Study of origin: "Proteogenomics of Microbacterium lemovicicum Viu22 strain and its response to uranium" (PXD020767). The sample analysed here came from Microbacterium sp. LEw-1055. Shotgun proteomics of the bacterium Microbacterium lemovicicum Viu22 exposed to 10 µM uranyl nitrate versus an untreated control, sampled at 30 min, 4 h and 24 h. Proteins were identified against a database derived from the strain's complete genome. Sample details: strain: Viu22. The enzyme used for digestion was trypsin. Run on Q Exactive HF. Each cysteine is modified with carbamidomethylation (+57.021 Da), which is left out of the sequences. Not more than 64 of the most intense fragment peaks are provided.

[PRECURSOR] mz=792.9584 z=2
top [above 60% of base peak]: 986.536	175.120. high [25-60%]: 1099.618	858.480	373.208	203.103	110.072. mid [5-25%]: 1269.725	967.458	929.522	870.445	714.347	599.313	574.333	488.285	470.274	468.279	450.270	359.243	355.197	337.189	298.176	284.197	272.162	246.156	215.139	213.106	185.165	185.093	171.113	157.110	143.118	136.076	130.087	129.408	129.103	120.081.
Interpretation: TTIGIIGAGNIGSALAR [very strong]
Modifications: none; Matched intensity: 71%; Residues whose order the peaks leave open: G9-I11, G12-A14
Annotated peaks:
175.120: y1
246.156: y2
359.243: y3
574.333: y6
858.480: y9
929.522: y10
986.536: y11
1099.618: y12
1269.725: y14
203.103: b2
373.208: b4
157.110: y1-H2O
185.093: b2-H2O
298.176: b3-H2O
355.197: b4-H2O
468.279: b5-H2O
143.118: IG-CO internal
171.113: IG internal
215.139: TI internal
272.162: TIG internal
284.197: IGI internal